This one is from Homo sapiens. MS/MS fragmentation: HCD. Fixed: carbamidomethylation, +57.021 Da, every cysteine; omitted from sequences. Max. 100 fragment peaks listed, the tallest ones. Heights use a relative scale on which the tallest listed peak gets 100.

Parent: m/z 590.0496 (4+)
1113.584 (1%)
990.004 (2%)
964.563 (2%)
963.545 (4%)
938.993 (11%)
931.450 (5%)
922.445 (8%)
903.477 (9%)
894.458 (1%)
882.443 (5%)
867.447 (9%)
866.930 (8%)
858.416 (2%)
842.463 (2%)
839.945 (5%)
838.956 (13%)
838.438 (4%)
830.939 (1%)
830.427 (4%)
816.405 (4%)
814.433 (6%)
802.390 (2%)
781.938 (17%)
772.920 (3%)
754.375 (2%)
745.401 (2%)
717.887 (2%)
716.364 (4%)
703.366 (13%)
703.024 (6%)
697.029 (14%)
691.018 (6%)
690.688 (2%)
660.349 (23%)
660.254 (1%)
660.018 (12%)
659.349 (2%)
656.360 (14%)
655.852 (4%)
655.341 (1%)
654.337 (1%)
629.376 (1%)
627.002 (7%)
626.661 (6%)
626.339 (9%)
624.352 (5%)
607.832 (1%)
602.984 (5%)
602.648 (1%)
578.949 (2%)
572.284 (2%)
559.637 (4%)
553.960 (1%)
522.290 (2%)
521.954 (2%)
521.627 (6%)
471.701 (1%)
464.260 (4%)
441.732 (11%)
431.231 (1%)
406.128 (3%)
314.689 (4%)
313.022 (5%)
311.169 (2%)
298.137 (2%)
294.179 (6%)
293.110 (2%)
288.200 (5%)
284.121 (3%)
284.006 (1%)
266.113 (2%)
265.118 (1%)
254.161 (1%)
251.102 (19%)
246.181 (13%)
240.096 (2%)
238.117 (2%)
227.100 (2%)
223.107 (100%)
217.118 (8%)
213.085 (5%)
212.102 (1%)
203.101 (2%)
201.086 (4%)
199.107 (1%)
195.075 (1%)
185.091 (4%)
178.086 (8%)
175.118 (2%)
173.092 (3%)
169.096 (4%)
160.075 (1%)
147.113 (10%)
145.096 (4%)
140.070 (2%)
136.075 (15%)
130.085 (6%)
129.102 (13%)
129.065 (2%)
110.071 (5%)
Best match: SYETAENPRPVGQ[Deamidated]LADRPEVK, 0.98
Elemental formula: C101H161N29O36
Calculated mass: 2356.1659 Da
Error: +1.4 ppm
Matched intensity: 55%
Protein's organism: Homo sapiens
Neutral mass: 2356.169 Da
Order taken from the database: S1-Y2, P8-V11, G12-Q13, A15-D16, R17-E19
Assignments: 147.11 y1, 246.18 y2, 314.69 y5++, 814.43 y7, 464.26 y8++, 1113.58 y10, 781.94 y14++, 521.63 y14+++, 838.96 y15++, 559.64 y15+++, 903.48 y16++, 602.65 y16+++, 938.99 y17++, 626.34 y17+++, 660.02 y18+++, 703.02 y19+++, 251.10 b2, 129.10 y1-H2O, 130.09 y1-NH3, 772.92 y14-H2O++, 894.46 y16-H2O++, 223.11 a2, 145.10 internal TA-CO, 173.09 internal TA, 199.11 internal PE-CO, 201.09 internal AE, 212.10 internal NP, 227.10 internal PE, 254.16 internal PR, 265.12 internal YE-CO, 293.11 internal YE, 136.08 imm. Y, 660.35 y18+++ isotope